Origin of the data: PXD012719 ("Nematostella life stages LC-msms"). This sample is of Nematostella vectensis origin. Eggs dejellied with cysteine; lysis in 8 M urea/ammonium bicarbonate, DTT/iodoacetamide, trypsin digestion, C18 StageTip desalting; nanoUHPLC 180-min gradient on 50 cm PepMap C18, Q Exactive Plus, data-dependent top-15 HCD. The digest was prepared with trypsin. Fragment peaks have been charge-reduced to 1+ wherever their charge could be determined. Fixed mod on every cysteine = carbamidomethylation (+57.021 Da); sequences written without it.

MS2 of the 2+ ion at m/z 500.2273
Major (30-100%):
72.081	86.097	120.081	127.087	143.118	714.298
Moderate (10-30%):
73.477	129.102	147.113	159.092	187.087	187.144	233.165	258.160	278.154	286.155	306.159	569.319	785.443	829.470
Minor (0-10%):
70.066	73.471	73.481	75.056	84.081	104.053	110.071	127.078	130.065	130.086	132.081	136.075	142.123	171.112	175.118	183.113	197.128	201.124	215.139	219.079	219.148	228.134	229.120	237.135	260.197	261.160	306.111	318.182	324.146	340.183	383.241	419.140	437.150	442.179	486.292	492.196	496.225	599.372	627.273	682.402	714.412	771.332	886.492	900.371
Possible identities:
- VWSMSMMK	99%
Chemical formula: C43H70N10O11S3
Share of listed intensity explained: 30%
Backbone bonds with an ion: 6 of 7
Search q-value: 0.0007
Protein match: Coatomer subunit beta' (NEMVEDRAFT_v1g239070, A7RL77)
Protein positions: 274-281
Species: Nematostella vectensis
Observed mass: 998.440 Da
Residues whose order the peaks leave open: S5-M6
Annotation: 72.081 (imm(V)), 714.298 (y(6)), 258.160 (a(2)), 147.113 (y(1)), 159.092 (imm(W)), 129.102 (y(1)-H2O), 286.155 (b(2)), 278.154 (y(2)), 84.081 (imm(K-NH3)), 496.225 (y(4)), 130.086 (y(1)-NH3), 900.371 (y(7)), 306.111 (int. SMS), 104.053 (imm(M)), 627.273 (y(5)), 442.179 (y(7)-NH3++), 437.150 (int. SMSM)